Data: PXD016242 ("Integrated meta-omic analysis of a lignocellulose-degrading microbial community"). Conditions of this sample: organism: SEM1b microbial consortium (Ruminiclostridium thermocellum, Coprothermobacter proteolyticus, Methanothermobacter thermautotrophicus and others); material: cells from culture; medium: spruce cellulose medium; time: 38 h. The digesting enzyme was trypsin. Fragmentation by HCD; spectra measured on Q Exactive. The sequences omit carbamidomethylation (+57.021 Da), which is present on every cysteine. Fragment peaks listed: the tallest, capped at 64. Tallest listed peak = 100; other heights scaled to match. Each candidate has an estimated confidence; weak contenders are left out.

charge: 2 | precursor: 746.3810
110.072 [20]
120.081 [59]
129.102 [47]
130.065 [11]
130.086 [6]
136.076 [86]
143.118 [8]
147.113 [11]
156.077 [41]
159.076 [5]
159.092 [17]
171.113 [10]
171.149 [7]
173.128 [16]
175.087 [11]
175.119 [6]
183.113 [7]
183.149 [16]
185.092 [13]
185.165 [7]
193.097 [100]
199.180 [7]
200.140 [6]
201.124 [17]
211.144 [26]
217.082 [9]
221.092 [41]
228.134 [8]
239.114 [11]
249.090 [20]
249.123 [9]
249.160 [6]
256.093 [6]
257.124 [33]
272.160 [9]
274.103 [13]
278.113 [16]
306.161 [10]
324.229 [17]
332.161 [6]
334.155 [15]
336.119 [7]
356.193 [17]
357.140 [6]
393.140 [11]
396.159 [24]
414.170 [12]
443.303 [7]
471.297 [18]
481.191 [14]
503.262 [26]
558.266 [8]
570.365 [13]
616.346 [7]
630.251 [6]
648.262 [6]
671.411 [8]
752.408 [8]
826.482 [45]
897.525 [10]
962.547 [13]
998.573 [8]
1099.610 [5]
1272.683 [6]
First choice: GYGDTTAPLIFVTH, probability 99%
Calculated monoisotopic mass: 1490.7405 Da | Mass error: +4.6 ppm | Matched intensity: 67% | Bond coverage: 11 of 13 | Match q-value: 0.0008 | Protein match: Homoserine dehydrogenase (hom, L7VKY5) | Position in protein: 379-392 | Specificity: one end was not made by the enzyme
Peak assignments: a2 (193.097) | immonium Y (136.076) | immonium F (120.081) | y7 (826.482) | y1 (156.077) | b2 (221.092) | y2 (257.124) | int(PL) (211.144) | y4 (503.262) | immonium H (110.072) | int(PLIF) (471.297) | int(VT) (201.124) | int(PLI) (324.229) | y3 (356.193) | int(PL-CO) (183.149) | int(VT-CO) (173.128) | b3 (278.113) | int(PLIFV) (570.365) | int(GDT) (274.103) | y2-H2O (239.114) | b4 (393.140) | y8 (897.525) | int(DT) (217.082) | y9 (998.573) | int(PLIFVT) (671.411) | y5 (616.346) | int(VT-H2O) (183.113) | int(YGD) (336.119) | int(GDT-H2O) (256.093) | b7-H2O (648.262) | y10 (1099.610)